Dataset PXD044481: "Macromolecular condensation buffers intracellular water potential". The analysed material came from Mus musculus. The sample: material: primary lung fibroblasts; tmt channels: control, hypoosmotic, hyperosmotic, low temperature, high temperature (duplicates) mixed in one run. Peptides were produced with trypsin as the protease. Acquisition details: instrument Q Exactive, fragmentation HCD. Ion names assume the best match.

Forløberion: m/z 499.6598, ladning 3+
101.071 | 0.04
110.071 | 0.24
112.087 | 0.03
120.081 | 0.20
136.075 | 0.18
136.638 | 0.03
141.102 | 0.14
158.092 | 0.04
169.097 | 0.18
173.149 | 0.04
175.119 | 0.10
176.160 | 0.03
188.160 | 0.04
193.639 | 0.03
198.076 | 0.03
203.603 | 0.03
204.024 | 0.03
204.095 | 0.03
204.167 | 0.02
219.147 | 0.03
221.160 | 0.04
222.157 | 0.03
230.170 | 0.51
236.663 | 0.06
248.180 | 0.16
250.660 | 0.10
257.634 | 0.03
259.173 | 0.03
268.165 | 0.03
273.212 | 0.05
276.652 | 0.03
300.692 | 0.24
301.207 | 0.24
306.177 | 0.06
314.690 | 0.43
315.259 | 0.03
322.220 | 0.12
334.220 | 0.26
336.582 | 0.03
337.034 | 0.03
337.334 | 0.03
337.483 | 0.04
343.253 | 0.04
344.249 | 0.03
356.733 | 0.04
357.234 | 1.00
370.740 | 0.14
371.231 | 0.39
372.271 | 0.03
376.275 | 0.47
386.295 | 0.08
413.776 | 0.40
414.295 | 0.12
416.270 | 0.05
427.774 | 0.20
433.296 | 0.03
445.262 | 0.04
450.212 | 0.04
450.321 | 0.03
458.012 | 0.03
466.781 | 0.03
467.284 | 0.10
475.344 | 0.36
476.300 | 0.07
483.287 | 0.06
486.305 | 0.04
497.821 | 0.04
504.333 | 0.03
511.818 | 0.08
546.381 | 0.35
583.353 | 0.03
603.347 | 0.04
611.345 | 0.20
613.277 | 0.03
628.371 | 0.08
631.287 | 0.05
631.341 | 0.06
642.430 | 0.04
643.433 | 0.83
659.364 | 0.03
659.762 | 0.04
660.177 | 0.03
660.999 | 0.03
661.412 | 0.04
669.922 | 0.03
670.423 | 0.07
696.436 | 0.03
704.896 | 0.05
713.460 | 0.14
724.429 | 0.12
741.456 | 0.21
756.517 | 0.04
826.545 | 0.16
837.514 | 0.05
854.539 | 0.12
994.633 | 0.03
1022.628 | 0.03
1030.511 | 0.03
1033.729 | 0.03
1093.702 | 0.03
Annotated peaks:
* 101.071 = imm Q
* 112.087 = imm R-NH3
* 193.639 = b1++
* 230.170 = cleaved tag
* 250.660 = b2++
* 268.165 = int. PAV
* 306.177 = b3-NH3++
* 314.690 = b3++
* 322.220 = y4++
* 371.231 = b4++
* 376.275 = y1
* 427.774 = b5++
* 475.344 = y2
* 476.300 = b6++
* 483.287 = b2-NH3
* 511.818 = b7++
* 546.381 = y3
* 611.345 = b3-NH3
* 628.371 = b3
* 643.433 = y4
* 713.460 = a4
* 724.429 = b4-NH3
* 741.456 = b4
* 756.517 = y5
* 826.545 = a5
* 837.514 = b5-NH3
* 854.539 = b5
* 994.633 = a7
* 1022.628 = b7
Potential peptides:
* [TMT6plex]-RNQLLPAVK[TMT6plex]: 0.99
Molecular formula: C62[13C]8H123N17[15N]2O16 | Calculated monoisotopic mass: 1495.9604 Da | Mass error: -1.9 ppm | Intensity explained: 48% | Backbone bonds with an ion: 8 of 8 | Source protein: CCR4-NOT transcription complex subunit 10 (Cnot10, Q8BH15) | Location: 705-713 | Residues the ladder does not order: none